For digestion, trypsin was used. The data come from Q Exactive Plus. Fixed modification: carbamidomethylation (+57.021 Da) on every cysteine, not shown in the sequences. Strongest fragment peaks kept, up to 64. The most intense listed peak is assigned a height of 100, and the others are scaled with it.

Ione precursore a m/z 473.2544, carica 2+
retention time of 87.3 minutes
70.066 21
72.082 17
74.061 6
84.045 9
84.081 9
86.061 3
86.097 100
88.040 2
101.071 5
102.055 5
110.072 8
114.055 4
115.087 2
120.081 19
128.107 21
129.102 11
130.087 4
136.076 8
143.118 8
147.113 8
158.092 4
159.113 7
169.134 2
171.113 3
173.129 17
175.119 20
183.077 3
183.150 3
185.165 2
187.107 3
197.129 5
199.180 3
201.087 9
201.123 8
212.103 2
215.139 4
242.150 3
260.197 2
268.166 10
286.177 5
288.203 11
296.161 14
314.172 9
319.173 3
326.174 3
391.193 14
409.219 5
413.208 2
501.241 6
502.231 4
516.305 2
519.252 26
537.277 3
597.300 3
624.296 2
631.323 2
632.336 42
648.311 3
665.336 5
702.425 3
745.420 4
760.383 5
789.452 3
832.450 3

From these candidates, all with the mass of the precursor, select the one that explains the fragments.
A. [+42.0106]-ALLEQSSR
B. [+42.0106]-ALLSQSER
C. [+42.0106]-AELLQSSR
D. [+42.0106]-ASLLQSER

Answer: D

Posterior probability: 0.99
Ions assigned: 175.119 [y1 +R] | 391.193 [y3 +SE] | 519.252 [y4 +Q] | 632.336 [y5 +L] | 745.420 [y6 +L] | 832.450 [y7 +S] | 114.055 [b1 +[+42.0106]-A] | 201.087 [b2 +S] | 314.172 [b3 +L] | 158.092 [y1-NH3] | 501.241 [y4-H2O] | 502.231 [y4-NH3] | 183.077 [b2-H2O] | 296.161 [b3-H2O] | 86.061 [a1] | 286.177 [a3] | 173.129 [internal SL-CO] | 201.123 [internal SL] | 242.150 [internal LQ] | 84.045 [Imm-E-H2O] | 86.097 [Imm-L/I] | 101.071 [Imm-Q] | 102.055 [Imm-E]